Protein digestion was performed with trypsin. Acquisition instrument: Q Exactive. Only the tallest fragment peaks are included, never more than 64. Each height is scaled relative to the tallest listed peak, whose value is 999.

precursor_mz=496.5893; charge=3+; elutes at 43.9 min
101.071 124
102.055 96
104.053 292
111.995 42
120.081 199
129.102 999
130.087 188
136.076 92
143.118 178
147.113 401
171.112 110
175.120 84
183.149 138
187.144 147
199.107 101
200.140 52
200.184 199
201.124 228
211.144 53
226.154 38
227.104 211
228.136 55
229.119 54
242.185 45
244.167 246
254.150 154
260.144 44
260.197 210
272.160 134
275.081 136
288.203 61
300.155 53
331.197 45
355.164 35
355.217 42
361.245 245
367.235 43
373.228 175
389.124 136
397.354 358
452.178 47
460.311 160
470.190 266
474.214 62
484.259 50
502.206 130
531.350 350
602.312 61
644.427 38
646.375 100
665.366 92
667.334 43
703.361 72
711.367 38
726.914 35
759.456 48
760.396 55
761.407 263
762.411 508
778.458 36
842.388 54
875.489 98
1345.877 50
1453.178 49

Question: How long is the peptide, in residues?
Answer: 14 residues long.

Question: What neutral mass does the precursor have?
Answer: The calculation (m/z − 1.00728) × 3 returns 1486.746 Da.

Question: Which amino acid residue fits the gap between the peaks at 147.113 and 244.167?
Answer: Spacing 97.054 -> proline (P), residue mass 97.053.

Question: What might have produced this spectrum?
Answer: NC[Carbamidomethyl]NIIGITGDVSPK
Probability: 99%

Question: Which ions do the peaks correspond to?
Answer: 147.113 (y1+), 244.167 (y2+), 331.197 (y3+), 602.312 (y6+), 703.361 (y7+), 275.081 (b2+), 389.124 (b3+), 502.206 (b4+), 129.102 (y1-H2O+), 130.087 (y1-NH3+), 226.154 (y2-H2O+), 474.214 (a4+)
Another precursor seems to contribute: MKLPEQDIAVTLK, 3+, precursor 495.95. Ions: 260.144 (b2+), 260.197 (y2+), 361.245 (y3+), 373.228 (b3+), 460.311 (y4+), 531.350 (y5+), 759.456 (y7+)